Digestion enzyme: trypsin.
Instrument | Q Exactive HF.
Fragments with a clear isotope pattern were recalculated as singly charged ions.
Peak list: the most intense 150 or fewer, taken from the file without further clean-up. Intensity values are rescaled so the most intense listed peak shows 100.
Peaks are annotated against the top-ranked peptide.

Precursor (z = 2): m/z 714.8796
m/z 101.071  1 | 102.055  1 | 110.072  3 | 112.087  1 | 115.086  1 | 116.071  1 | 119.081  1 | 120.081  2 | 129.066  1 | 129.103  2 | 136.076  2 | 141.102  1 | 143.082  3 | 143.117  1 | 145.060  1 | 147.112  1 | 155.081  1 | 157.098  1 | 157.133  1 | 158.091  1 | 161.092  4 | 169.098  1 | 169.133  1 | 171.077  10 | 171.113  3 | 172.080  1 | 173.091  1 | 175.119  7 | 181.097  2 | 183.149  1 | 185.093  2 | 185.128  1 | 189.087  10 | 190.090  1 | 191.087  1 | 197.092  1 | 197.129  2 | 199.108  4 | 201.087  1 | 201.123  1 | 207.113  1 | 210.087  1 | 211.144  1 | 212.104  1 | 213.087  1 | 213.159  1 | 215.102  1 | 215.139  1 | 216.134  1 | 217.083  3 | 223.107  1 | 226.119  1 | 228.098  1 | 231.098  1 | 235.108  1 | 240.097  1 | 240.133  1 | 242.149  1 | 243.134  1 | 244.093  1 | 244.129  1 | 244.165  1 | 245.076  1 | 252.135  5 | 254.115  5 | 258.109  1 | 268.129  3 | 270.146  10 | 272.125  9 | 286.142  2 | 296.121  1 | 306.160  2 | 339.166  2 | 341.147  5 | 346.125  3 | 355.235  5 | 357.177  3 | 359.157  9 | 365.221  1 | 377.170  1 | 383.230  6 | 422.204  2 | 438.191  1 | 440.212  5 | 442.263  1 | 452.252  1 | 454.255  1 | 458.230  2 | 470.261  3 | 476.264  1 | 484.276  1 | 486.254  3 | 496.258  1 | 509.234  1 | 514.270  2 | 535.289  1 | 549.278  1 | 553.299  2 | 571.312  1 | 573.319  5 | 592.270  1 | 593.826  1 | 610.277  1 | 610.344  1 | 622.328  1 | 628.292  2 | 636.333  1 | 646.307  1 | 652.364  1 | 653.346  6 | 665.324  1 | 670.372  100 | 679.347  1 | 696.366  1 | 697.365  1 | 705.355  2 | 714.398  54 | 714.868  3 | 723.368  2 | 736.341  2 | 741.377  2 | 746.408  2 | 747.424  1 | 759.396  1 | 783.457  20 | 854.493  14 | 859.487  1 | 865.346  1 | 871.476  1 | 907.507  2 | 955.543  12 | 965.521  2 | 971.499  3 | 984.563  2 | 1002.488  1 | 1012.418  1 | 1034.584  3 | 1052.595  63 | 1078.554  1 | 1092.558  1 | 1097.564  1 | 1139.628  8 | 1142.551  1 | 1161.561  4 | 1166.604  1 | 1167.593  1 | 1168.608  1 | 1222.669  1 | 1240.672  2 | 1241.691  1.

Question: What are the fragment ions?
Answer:
mz,ion
112.087,imm R-NH3
141.102,int(PA-CO)
143.117,int(AV-CO)
155.081,int(TA-H2O)
157.098,int(SP-CO)
157.133,int(AL-CO)
158.091,y1-NH3
161.092,a2
169.098,int(PA)
171.077,b2-H2O
171.113,int(AV)
172.080,b2-H2O isotope
173.091,int(TA)
175.119,y1
181.097,int(PT-H2O)
183.149,int(LP-CO)
185.093,int(SP)
185.128,int(AL)
189.087,b2
190.090,b2 isotope
199.108,int(PT)
211.144,int(LP)
252.135,int(PTA-H2O)
268.129,int(TSP-H2O)
270.146,int(PTA)
272.125,b3-H2O
286.142,int(TSP)
306.160,y2
357.177,int(SPTA)
359.157,b4-H2O
365.221,int(PPAV)
377.170,b4
383.230,int(PTAL)
476.264,y4
496.258,int(PPAVM)
573.319,y5
628.292,b7-H2O
646.307,b7
653.346,y6-NH3
670.372,y6
741.377,b8-H2O
759.396,b8
783.457,y7
854.493,y8
955.543,y9
1034.584,y10-H2O
1052.595,y10
1139.628,y11
1222.669,y12-H2O
1240.672,y12

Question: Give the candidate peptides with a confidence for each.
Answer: TSTSPTALPPAVMR
Match confidence: 99%
Runners-up: nothing close

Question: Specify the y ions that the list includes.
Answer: y1, y2, y4, y5, y6, y7, y8, y9, y10, y11 and y12.

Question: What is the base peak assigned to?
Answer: Ion y6 is the peak at m/z 670.372: the last 6 residues (PPAVMR), charge 1+.

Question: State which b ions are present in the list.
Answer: b2, b4, b7 and b8.

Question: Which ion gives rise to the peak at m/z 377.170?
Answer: Peak at m/z 377.170, assigned b4: the first 4 residues (TSTS), charge 1+.